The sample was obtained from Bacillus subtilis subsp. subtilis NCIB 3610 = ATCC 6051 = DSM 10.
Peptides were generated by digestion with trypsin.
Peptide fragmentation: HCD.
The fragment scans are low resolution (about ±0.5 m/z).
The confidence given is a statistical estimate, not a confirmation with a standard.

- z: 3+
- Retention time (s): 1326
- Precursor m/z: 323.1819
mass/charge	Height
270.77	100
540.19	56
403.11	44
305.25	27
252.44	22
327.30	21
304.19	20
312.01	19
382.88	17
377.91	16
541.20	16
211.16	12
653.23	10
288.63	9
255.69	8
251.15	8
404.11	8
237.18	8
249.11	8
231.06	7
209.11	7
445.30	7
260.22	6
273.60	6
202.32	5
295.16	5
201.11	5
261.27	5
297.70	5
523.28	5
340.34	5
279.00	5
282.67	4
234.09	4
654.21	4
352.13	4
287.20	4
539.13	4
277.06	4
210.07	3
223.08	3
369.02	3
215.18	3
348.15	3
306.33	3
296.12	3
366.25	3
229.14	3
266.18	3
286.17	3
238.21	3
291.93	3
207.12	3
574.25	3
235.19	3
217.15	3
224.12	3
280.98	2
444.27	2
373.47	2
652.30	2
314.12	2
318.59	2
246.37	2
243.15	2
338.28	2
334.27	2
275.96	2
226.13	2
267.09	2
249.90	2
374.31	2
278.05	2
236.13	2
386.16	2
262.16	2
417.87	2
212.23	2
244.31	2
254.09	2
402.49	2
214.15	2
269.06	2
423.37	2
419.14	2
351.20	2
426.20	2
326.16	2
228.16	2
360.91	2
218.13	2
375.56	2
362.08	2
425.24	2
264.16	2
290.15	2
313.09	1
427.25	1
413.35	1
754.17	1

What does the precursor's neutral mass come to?
The neutral mass is 966.524 Da, from (m/z − 1.00728) × 3.

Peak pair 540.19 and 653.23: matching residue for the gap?
Here the gap is 113.04, a match for leucine or isoleucine (L/I) with its residue mass of 113.08.

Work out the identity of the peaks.
ion	m/z
y2	304.19
y3	403.11
y4	540.19
y4++	270.77
y5	653.23
y5++	327.30
y6++	377.91
y6+++	252.44
y3 iso1	404.11
y4 iso1	541.20
y5 iso1	654.21

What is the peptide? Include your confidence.
NVTIHVER, 0.99

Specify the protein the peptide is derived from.
Pantothenate synthetase (panC, P52998), residues 104 to 111.

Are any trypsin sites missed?
Count: 0.